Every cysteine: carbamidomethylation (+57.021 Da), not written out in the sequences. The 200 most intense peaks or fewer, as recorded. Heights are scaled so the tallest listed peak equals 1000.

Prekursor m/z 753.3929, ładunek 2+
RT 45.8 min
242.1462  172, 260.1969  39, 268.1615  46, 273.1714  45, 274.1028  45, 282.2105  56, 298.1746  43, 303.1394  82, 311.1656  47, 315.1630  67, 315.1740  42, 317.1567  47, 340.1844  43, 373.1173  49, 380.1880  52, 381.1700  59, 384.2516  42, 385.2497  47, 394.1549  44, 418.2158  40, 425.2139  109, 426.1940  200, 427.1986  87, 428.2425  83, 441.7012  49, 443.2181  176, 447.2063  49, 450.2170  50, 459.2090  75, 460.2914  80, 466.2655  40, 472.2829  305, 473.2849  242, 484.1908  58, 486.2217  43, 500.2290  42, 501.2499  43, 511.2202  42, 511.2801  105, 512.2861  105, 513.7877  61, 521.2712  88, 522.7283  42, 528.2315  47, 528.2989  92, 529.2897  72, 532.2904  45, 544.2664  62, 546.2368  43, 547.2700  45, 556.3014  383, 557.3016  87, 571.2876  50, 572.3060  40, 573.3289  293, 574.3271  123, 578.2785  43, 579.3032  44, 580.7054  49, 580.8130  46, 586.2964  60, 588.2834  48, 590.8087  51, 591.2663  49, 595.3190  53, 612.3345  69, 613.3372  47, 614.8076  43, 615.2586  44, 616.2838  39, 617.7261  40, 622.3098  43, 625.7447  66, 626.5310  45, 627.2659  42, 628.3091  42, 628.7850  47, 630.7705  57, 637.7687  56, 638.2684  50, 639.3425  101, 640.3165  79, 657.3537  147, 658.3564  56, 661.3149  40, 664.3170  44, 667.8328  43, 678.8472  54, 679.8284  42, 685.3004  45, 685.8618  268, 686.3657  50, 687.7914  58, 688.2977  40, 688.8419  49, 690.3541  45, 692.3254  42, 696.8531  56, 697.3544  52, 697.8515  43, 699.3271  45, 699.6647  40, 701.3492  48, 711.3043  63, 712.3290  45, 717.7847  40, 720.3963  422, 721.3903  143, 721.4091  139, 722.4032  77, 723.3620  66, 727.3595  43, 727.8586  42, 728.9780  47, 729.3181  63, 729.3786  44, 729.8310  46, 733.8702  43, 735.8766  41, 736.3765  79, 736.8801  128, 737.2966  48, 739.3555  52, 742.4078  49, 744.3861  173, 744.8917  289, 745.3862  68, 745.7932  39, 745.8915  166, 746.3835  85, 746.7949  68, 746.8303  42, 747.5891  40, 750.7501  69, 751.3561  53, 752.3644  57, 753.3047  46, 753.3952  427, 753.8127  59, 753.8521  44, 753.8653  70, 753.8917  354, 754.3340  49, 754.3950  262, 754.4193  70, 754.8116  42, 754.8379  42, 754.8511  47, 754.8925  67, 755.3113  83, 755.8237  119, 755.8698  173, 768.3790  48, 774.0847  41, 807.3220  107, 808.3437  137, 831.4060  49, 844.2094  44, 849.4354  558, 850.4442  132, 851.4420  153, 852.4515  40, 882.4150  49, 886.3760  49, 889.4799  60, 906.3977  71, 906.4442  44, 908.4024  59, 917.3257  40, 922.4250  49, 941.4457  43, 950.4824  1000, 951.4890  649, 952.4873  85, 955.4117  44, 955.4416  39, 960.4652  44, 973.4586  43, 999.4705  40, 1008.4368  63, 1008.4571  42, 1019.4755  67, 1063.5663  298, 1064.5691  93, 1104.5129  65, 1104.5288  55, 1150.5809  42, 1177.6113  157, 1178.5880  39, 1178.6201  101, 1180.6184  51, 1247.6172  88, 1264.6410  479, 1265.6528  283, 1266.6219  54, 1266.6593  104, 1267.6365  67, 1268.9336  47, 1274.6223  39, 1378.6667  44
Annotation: 385.2497 y3 +LPR | 472.2829 y4 +S | 573.3289 y5 +T | 720.3963 y6 +F | 849.4354 y7 +E | 950.4824 y8 +T | 1063.5663 y9 +L | 532.2904 y9^2+ | 1177.6113 y10 +N | 1264.6410 y11 +S | 696.8531 y12^2+ +Q | 242.1462 b2 +LQ | 443.2181 b4 +SN | 556.3014 b5 +L | 657.3537 b6 +T | 1247.6172 y11-NH3 | 311.1656 b3-H2O | 425.2139 b4-H2O | 426.1940 b4-NH3 | 639.3425 b6-H2O | 640.3165 b6-NH3 | 768.3790 b7-H2O | 1104.5129 b10-NH3 | 744.3861 prec-H2O^2+ | 753.3952 prec^2+ | 298.1746 int SLP | 315.1630 int SNL | 427.1986 b4-NH3 isotope | 557.3016 b5 isotope | 574.3271 y5 isotope | 658.3564 b6 isotope | 697.3544 y12^2+ isotope | 697.8515 y12^2+ 2nd isotope | 744.8917 prec-H2O^2+ isotope | 850.4442 y7 isotope | 951.4890 y8 isotope | 952.4873 y8 2nd isotope | 1064.5691 y9 isotope | 1178.6201 y10 isotope | 1265.6528 y11 isotope | 1266.6593 y11 2nd isotope
Match: LQSNLTEFTSLPR
Confidence in the match: almost certain
Monoisotopic mass: 1504.7886 Da
Precursor error: -11.5 ppm
Backbone bonds with an ion: 10 of 12
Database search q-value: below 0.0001
Measured neutral mass: 1504.771 Da
Order not shown by the fragments: L11-R13

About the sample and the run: Cleaved with trypsin. Instrument | timsTOF Pro.